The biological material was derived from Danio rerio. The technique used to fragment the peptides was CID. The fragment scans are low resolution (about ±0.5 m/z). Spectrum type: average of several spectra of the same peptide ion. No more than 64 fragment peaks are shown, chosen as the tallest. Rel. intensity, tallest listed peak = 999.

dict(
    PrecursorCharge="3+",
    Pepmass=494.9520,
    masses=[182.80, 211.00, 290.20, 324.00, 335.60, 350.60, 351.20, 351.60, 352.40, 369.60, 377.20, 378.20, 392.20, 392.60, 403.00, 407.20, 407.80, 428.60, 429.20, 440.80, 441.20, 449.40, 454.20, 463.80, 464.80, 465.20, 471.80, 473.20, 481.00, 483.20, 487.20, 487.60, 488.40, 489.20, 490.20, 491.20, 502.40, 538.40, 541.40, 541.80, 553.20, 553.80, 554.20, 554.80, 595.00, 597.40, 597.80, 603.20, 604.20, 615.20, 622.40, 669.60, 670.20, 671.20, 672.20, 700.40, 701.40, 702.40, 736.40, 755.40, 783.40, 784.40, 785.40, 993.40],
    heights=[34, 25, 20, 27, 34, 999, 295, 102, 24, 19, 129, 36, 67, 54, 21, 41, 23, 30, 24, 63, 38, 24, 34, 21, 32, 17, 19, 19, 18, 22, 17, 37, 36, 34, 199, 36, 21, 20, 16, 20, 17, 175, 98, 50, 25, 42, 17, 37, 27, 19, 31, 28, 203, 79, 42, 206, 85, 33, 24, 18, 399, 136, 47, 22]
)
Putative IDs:
* EDLLQALPLLTEK	0.90
Modified residues: none
Theoretical neutral mass: 1481.8341 Da
Matched intensity: 63%
Bonds covered: 5 of 12
Stretches of unproven order: E1-A6, T11-K13
Annotation:
b6++	335.60
y6++	350.60
y3+	377.20
y3+ isotope	378.20
b7++	392.20
y7++	407.20
b8++	440.80
y4+	490.20
y4+ isotope	491.20
b10++	553.80
b6+	670.20
b6+ isotope	671.20
y6+	700.40
y6+ isotope	701.40
b7+	783.40
b7+ isotope	784.40